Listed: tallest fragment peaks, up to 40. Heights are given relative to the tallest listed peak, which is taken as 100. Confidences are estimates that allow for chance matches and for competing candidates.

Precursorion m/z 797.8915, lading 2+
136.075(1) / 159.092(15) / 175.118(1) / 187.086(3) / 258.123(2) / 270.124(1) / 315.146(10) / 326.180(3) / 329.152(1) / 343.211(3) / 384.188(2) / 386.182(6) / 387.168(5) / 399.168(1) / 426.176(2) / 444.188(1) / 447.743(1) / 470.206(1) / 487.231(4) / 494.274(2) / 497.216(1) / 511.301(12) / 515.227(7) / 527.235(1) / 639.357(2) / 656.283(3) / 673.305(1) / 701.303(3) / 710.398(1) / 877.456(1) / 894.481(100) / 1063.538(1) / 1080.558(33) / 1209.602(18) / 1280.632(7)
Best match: GAWAEWPSAQPAPAR
Chance of being right: 99%
Precursor error: -0.2 ppm | Share of listed intensity explained: 94% | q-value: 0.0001
Ions assigned: 159.092 is W immonium; 175.118 is y1; 258.123 is int. AW; 315.146 is b3; 326.180 is y3-NH3; 343.211 is y3; 384.188 is int. PSAQ; 386.182 is b4; 387.168 is int. WAE; 447.743 is y9++; 487.231 is a5; 494.274 is y5-NH3; 497.216 is b5-H2O; 511.301 is y5; 515.227 is b5; 639.357 is y6; 673.305 is a6; 701.303 is b6; 710.398 is y7; 877.456 is y9-NH3; 894.481 is y9; 1063.538 is y10-NH3; 1080.558 is y10; 1209.602 is y11; 1280.632 is y12

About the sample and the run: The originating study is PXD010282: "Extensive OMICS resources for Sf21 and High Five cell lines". The study covers Spodoptera frugiperda and Trichoplusia ni. Sample conditions: strain: High Five; material: cells; extract: tryptic peptides, high pH reversed-phase prefractionated; method: MaxQuant Andromeda peak list, HCD FTMS. The peptides result from digestion with trypsin. Where isotope peaks gave a fragment's charge, it was converted to its singly charged m/z.